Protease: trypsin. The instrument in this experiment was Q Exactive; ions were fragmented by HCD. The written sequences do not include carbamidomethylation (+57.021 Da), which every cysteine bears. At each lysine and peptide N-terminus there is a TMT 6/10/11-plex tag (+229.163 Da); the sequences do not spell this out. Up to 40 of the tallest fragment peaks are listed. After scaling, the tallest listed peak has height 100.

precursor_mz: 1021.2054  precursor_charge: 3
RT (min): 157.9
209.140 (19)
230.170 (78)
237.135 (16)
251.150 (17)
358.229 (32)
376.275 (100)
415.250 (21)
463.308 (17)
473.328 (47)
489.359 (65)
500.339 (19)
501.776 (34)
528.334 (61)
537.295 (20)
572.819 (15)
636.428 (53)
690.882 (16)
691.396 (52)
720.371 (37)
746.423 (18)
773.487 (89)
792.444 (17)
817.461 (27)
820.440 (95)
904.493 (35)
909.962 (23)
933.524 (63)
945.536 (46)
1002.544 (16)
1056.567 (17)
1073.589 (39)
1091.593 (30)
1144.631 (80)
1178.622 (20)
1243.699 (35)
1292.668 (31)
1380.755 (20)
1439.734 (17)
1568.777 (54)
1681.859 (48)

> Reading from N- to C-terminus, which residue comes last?
K, that is, lysine.

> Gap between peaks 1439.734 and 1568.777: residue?
The residue mass of glutamate (E) is 129.043, which matches the gap of 129.043.

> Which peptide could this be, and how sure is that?
- QGLYELSASNFELHVAQGDHFIK: 99%

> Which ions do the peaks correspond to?
y1 at 376.28; y2 at 489.36; y3 at 636.43; y4 at 773.49; y6 at 945.54; y7 at 1073.59; y7(2+) at 537.30; y8 at 1144.63; y8(2+) at 572.82; y9 at 1243.70; y10 at 1380.76; y10(2+) at 690.88; b1 at 358.23; b2 at 415.25; b3 at 528.33; b4 at 691.40; b5 at 820.44; b6 at 933.52; b8 at 1091.59; b9 at 1178.62; b10 at 1292.67; b11 at 1439.73; b12 at 1568.78; b13 at 1681.86; b14(2+) at 909.96; y7-17 at 1056.57; b7-18 at 1002.54; a3 at 500.34; a5 at 792.44; internal-HV-28 at 209.14; internal-HV at 237.14; internal-LH at 251.15; tag ion at 230.17

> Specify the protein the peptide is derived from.
Thioredoxin domain-containing protein 5 (TXNDC5, Q8NBS9), residues 189 to 211.

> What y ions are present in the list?
y1, y2, y3, y4, y6, y7, y8, y9 and y10.

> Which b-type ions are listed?
b1, b2, b3, b4, b5, b6, b8, b9, b10, b11, b12, b13 and b14.

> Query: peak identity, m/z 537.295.
The peak at m/z 537.295 is assigned to y7(2+), which represents the last 7 residues (QGDHFIK), charge 2+.